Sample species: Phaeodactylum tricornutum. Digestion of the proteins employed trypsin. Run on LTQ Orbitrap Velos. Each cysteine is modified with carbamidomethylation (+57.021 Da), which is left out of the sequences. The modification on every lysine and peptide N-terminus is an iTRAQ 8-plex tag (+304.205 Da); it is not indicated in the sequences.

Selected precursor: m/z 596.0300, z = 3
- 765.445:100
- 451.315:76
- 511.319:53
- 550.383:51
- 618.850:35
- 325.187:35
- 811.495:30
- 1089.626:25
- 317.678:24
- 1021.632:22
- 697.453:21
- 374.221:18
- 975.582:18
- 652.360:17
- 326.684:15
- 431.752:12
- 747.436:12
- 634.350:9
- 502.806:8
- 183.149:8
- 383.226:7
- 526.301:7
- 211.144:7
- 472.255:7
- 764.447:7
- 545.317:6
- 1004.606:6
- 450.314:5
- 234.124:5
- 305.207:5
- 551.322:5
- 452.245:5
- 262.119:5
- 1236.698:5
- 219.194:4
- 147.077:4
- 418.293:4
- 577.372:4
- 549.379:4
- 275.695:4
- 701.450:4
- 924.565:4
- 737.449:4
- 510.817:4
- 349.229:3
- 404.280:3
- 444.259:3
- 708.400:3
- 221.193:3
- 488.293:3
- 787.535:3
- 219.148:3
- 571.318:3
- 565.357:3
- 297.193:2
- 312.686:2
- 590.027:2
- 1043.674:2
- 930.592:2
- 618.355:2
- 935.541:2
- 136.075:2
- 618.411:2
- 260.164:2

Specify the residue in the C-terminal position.
Lysine, symbol K.

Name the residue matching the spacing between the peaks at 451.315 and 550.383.
For a gap of 99.068, the match is valine (V), with residue mass 99.068.

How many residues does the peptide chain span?
A total of 10 residues.

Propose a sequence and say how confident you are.
M(+15.99)VTIPLNFVK (confidence 99%)

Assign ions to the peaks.
451.315 = y_1, 550.383 = y_2, 275.695 = y_2²⁺, 697.453 = y_3, 349.229 = y_3²⁺, 811.495 = y_4, 924.565 = y_5, 1021.632 = y_6, 511.319 = y_6²⁺, 452.245 = b_1, 551.322 = b_2, 652.360 = b_3, 765.445 = b_4, 975.582 = b_6, 1089.626 = b_7, 1236.698 = b_8, 1004.606 = y_6-NH3, 502.806 = y_6-NH3²⁺, 634.350 = b_3-H2O, 701.450 = b_4-CH4SO, 747.436 = b_4-H2O, 737.449 = a_4, 590.027 = parent-H2O³⁺, 183.149 = int(IP-CO), 211.144 = int(IP), 234.124 = int(NF-CO), 262.119 = int(NF), 325.187 = int(PLN), 472.255 = int(PLNF), 571.318 = int(PLNFV)